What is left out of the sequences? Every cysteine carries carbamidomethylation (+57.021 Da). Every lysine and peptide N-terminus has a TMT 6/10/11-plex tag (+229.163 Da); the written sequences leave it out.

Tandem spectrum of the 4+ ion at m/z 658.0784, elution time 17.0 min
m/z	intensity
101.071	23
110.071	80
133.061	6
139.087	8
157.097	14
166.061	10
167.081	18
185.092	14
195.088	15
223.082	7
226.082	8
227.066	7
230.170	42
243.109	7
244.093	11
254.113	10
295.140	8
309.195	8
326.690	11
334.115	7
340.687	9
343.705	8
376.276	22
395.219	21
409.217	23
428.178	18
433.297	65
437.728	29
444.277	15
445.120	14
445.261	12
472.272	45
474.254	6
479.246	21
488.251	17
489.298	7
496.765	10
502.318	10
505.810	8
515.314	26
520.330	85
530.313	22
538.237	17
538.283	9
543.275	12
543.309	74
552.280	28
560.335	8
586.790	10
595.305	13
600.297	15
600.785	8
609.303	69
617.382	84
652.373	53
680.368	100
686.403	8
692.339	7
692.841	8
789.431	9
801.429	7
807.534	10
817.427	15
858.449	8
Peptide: GGQAHHGTQNPS[Dehydrated]QDQGNSPSGK
Estimated probability: 0.55
Lower-ranked matches: GGQAHHGTQNPSQDQGNS[Dehydrated]PSGK (confidence 0.20); GGQAHHGT[Dehydrated]QNPSQDQGNSPSGK (confidence 0.05)
Interpreted peaks for the first candidate:
101.071  Imm-Q
110.071  Imm-H
139.087  internal PS[Dehydrated]-28
157.097  internal SP-28
167.081  internal PS[Dehydrated]
185.092  internal SP
195.088  internal HG
230.170  tag ion
243.109  internal QN
244.093  internal QD
295.140  internal PS[Dehydrated]Q
309.195  y4^2+
340.687  b5^2+
343.705  y5-18^2+
376.276  y1
409.217  b6^2+
433.297  y2
437.728  b7^2+
444.277  a3
472.272  b3
479.246  b8-18^2+
488.251  b8^2+
502.318  y3-18
515.314  a4
520.330  y3
543.275  b9-18^2+
543.309  b4
552.280  b9^2+
600.297  b10-18^2+
600.785  b10-17^2+
609.303  b10^2+
617.382  y4
652.373  a5
680.368  b5
686.403  y5-18
692.339  b12^2+
692.841  b12^2+ iso1
789.431  a6
801.429  y6-17
817.427  b6
858.449  y7-17

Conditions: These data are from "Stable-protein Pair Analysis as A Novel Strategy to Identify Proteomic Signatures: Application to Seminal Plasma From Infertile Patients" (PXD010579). The sample was sourced from Homo sapiens. The sample: material: seminal plasma. Digestion: trypsin. MS2 spectra: HCD, acquired on LTQ Orbitrap Velos.